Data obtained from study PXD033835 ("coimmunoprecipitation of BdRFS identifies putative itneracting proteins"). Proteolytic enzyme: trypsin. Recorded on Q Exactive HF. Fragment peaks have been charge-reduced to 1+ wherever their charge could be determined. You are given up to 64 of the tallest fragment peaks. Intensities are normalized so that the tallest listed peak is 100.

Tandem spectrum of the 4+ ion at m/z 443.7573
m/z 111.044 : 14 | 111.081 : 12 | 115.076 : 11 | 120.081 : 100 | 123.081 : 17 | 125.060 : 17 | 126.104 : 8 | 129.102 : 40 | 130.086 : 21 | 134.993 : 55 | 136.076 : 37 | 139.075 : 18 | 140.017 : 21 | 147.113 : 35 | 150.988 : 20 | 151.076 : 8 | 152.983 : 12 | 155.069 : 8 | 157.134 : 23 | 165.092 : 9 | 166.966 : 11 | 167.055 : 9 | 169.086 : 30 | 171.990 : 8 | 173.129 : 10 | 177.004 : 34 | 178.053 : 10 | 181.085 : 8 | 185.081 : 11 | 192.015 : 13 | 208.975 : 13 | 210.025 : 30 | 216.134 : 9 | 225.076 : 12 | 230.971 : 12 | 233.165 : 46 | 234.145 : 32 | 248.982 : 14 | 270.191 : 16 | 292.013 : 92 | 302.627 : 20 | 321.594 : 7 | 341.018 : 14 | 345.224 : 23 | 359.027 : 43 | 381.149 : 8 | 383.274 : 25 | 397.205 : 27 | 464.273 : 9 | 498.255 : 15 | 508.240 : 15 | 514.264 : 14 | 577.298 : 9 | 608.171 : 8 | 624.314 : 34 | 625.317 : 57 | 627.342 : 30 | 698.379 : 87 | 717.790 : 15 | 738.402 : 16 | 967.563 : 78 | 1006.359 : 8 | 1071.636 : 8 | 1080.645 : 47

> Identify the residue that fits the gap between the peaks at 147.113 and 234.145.
The residue matching the gap of 87.032 is serine (S), residue mass 87.032.

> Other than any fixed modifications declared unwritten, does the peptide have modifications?
No modifications to list.

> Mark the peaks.
147.113 = y(1)+, 234.145 = y(2)+, 397.205 = y(3)+, 498.255 = y(4)+, 698.379 = b(6)+, 967.563 = b(8)+, 1080.645 = b(9)+, 129.102 = y(1)-H2O+, 130.086 = y(1)-NH3+, 216.134 = y(2)-H2O+, 577.298 = y(5)-H2O+, 157.134 = a(2)+, 383.274 = internal LRL, 136.076 = Imm-Y

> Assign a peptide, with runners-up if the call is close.
ALRLEDLRIPPTYSK
Match confidence: very strong, 99%
Could also be: none

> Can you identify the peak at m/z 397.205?
The peak at m/z 397.205 belongs to y(3)+, i.e. the last 3 residues (YSK), charge 1+.

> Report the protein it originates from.
Ribulose bisphosphate carboxylase large chain (rbcL, B3TN59), residues 132 to 146 (not unique: other genes encoding it, 3).

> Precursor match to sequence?
Compared with the calculated m/z (443.7571), the error amounts to +0.5 ppm.